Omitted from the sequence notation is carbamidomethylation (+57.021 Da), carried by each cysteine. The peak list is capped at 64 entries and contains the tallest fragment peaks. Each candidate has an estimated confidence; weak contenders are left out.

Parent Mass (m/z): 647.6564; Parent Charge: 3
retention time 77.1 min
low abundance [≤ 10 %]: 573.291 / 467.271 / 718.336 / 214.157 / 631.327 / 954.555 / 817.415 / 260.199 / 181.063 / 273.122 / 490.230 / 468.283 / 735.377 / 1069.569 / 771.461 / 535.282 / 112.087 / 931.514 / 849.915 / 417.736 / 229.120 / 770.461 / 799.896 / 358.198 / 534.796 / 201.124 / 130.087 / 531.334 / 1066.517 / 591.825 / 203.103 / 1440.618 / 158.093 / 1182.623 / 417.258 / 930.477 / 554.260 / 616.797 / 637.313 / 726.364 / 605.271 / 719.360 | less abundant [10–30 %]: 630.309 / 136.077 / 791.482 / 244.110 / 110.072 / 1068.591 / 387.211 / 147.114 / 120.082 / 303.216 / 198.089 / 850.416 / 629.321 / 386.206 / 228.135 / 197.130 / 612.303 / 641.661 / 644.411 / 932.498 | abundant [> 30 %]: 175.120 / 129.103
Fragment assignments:
| m/z | ion |
|---|---|
| 110.072 | imm(H) |
| 129.103 | y(1)-H2O |
| 130.087 | y(1)-NH3 |
| 147.114 | y(1) |
| 214.157 | a(2) |
| 260.199 | y(2) |
| 358.198 | y(3)-NH3 |
| 535.282 | y(9)²⁺ |
| 641.661 | precursor-H2O³⁺ |
| 719.360 | b(13)²⁺ |
| 726.364 | y(13)-H2O²⁺ |
| 735.377 | y(13)²⁺ |
| 799.896 | y(14)²⁺ |
| 850.416 | y(15)²⁺ |
| 932.498 | y(8) |
| 1069.569 | y(9) |
Likeliest peptide: QLTEEDGVHSVIEEN[+0.9840]IK [75%]; else other [25%]
Measured neutral mass: 1939.947 Da

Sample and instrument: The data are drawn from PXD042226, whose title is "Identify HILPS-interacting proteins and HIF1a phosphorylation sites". The sample under study is from Homo sapiens. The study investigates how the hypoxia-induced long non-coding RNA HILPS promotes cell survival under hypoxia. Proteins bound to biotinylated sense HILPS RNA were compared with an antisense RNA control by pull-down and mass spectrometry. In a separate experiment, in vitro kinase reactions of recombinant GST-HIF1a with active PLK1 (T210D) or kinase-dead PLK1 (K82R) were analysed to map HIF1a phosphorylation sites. The sample: material: RNA pull-down eluate; treatment: bait: biotinylated sense HILPS RNA. Protease for the digest: trypsin. The measurements used Q Exactive as the mass spectrometer and HCD for fragmentation.